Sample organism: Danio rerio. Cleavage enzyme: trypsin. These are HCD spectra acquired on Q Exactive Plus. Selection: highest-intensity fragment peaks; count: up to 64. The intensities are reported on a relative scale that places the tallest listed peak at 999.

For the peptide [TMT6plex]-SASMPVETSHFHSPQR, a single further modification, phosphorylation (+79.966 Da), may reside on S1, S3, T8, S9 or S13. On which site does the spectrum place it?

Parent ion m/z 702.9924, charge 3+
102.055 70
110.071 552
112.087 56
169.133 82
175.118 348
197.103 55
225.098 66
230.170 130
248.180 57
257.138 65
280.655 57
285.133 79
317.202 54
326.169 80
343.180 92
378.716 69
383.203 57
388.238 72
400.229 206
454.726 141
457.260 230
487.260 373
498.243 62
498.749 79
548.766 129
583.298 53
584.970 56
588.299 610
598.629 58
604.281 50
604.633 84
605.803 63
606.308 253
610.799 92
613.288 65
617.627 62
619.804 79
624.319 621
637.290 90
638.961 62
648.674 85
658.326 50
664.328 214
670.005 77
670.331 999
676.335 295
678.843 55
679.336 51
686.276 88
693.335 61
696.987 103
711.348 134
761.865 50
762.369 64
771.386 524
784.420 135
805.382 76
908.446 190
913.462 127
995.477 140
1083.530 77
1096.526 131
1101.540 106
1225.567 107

The modification is assigned to S3: [TMT6plex]-SAS[Phospho]MPVETSHFHSPQR. The ions b1 at 317.202 and b2 at 388.238 fit S3 and not S1. The signal assigned to y9 2+ at 548.766, y12 2+ at 711.348 and y9 at 1096.526 is compatible with S3 and not with T8. y12 2+ at 711.348, y8 at 995.477 and y9 at 1096.526 can be matched with the modification on S3, but not with it on S9.

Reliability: 99%
Ion assignments:
imm. E: 102.055
imm. H: 110.071
imm. R-NH3: 112.087
y1: 175.118
internal SH-CO: 197.103
internal SH: 225.098
whole tag: 230.170
internal HF-CO: 257.138
internal HF: 285.133
b1: 317.202
internal PVE: 326.169
y3-NH3: 383.203
b2: 388.238
y3: 400.229
y7 2+: 454.726
b3-H3PO4: 457.260
y4: 487.260
y8 2+: 498.243
y9 2+: 548.766
b4-H3PO4: 588.299
y10-H2O 2+: 604.281
y5-H2O: 606.308
y10 2+: 613.288
b10-H3PO4 2+: 619.804
y5: 624.319
parent-H3PO4 3+: 670.331
b4: 686.276
b11-H3PO4 2+: 693.335
parent-H2O 3+: 696.987
y12 2+: 711.348
b12-H3PO4 2+: 761.865
b12-H3PO4 2+ isotope: 762.369
y6: 771.386
b6-H3PO4: 784.420
b13-H3PO4 2+: 805.382
y7: 908.446
b7-H3PO4: 913.462
y8: 995.477
y9: 1096.526
b9-H3PO4: 1101.540
y10: 1225.567